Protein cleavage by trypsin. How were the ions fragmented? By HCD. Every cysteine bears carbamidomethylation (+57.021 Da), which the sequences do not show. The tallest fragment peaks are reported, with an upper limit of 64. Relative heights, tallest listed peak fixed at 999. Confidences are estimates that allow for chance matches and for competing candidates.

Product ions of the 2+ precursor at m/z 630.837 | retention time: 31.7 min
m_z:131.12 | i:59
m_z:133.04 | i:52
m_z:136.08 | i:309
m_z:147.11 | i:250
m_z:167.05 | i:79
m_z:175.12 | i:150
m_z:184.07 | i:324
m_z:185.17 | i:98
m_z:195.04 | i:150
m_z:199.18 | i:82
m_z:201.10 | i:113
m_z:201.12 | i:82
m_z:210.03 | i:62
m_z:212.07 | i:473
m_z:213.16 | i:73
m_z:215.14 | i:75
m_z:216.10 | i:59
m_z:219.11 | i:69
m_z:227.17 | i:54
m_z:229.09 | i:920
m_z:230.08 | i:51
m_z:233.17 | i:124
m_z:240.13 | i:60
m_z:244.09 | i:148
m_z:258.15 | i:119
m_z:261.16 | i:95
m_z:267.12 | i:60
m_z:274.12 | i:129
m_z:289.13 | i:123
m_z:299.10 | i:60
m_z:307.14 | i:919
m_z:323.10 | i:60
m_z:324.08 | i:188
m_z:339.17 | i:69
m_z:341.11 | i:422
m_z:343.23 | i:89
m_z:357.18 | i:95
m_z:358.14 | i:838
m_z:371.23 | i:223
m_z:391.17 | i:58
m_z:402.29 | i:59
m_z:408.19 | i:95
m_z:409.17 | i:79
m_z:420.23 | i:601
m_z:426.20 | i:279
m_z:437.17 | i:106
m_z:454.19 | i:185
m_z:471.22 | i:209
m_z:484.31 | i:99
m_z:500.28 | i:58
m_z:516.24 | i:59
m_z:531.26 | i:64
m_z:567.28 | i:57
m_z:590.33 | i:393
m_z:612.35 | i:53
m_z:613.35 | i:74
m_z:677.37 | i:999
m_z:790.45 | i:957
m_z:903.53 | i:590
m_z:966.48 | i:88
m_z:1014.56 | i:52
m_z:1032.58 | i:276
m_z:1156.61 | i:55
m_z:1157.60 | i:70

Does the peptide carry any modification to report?
No, there is none to report.

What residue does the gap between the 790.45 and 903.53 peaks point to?
Between the peaks lies a gap of 113.08, matching leucine or isoleucine (L/I), for which the residue mass is 113.08.

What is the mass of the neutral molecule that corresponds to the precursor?
It comes to 1259.659 Da, via (m/z − 1.00728) × 2.

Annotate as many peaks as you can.
y6 = 677.37, y7 = 790.45, b2 = 229.09, y2 = 307.14, b3 = 358.14, y3 = 420.23, y8 = 903.53, b2-NH3 = 212.07, b3-NH3 = 341.11, y5 = 590.33, y9 = 1032.58, y1 = 147.11, int LLSG = 371.23, b4 = 471.22, b4-NH3 = 454.19, int NE = 244.09, int IC = 274.12, y2-H2O = 289.13, int LSG = 258.15, a2 = 201.10, int NEL = 357.18, int LL-CO = 199.18, int LS = 201.12, int NEL-H2O = 339.17, int LSG-H2O = 240.13, int NE-CO = 216.10, b5-NH3 = 567.28, int LL = 227.17, imm(C(cam)) = 133.04, y9-H2O = 1014.56

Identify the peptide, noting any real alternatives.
{"NNELLSGIICK": 0.99}

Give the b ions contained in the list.
b2, b3 and b4.

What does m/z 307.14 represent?
The ion y2 accounts for m/z 307.14: the last 2 residues (CK), charge 1+.

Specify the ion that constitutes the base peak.
m/z 677.37 is labelled y6, which refers to the last 6 residues (SGIICK), charge 1+.